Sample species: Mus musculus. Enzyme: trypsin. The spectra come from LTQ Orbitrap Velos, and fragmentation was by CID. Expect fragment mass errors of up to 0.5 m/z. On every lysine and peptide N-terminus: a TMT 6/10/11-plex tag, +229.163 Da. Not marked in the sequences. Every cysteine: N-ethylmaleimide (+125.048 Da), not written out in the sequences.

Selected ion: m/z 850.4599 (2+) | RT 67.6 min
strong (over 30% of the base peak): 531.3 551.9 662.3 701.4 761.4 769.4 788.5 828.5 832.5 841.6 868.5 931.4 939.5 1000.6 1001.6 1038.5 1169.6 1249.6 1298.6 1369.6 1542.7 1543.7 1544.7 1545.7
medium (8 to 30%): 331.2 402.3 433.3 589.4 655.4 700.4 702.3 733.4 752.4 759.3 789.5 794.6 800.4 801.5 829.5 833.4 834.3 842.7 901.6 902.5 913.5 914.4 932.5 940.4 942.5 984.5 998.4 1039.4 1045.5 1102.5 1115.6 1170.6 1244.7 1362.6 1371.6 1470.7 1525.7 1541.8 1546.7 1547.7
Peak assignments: {"b1": 331.2, "b2": 402.3, "y3-H2O": 433.3, "b3": 531.3, "y5": 655.4, "b4": 662.3, "a5": 733.4, "y6-NH3": 752.4, "b5": 761.4, "y6": 769.4, "b6": 832.5, "b6 13C": 833.4, "parent-H2O++": 841.6, "y7": 868.5, "b7-H2O": 913.5, "b7": 931.4, "b7 13C": 932.5, "y8": 939.5, "y8 13C": 940.4, "y9": 1038.5, "y9 13C": 1039.4, "b8": 1045.5, "b9": 1102.5, "y10": 1169.6, "y10 13C": 1170.6, "b10": 1249.6, "y11": 1298.6, "b11": 1362.6, "y12": 1369.6, "b12": 1525.7}
Leading candidate: TAEMVAVNGFLYR - very high
Formula: C74[13C]4H123N18[15N]O21S
Theoretical neutral mass: 1698.8966 Da
Share of listed intensity explained: 56%
Bond coverage: 12 of 12
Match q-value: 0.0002
From protein: Kelch domain-containing protein 7A (Klhdc7a, A2APT9)
Position in protein: 665-677
Observed mass: 1698.905 Da
Residues whose order the peaks leave open: none